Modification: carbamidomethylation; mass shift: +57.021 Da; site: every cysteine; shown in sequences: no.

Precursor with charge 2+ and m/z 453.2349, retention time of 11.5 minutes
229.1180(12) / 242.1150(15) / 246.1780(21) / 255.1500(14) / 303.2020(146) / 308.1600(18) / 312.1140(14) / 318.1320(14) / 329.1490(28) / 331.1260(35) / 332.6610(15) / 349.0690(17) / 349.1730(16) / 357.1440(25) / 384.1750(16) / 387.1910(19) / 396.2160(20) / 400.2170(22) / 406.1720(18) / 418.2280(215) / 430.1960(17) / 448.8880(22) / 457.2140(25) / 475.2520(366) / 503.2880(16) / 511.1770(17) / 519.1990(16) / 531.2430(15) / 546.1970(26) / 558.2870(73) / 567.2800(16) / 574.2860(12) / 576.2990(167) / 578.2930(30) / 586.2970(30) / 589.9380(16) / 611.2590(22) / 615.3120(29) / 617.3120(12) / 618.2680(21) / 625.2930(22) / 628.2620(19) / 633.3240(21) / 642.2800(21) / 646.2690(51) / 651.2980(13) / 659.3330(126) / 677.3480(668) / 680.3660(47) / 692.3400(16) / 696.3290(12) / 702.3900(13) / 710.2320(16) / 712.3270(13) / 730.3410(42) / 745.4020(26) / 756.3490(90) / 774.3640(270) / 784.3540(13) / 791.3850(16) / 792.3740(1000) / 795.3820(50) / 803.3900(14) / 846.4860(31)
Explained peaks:
| m/z | ion |
|---|---|
| 229.1180 | b2 |
| 246.1780 | y2 |
| 303.2020 | y3 |
| 318.1320 | internal DTT |
| 331.1260 | internal TGN[Deamidated]G |
| 400.2170 | y4-H2O |
| 418.2280 | y4 |
| 475.2520 | y5 |
| 558.2870 | y6-H2O |
| 576.2990 | y6 |
| 642.2800 | b7-H2O |
| 659.3330 | y7-H2O |
| 677.3480 | y7 |
| 774.3640 | y8-H2O |
| 792.3740 | y8 |
Candidate: IDTTGN[Deamidated]GVK (firm)
Precursor mass error: +5.6 ppm; Bond coverage: 7 of 8; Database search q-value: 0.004; Observed mass: 904.455 Da

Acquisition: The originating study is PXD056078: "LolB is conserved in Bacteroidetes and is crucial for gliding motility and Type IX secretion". Biological source: Flavobacterium johnsoniae. Cleaved with trypsin. Data were collected on timsTOF Pro.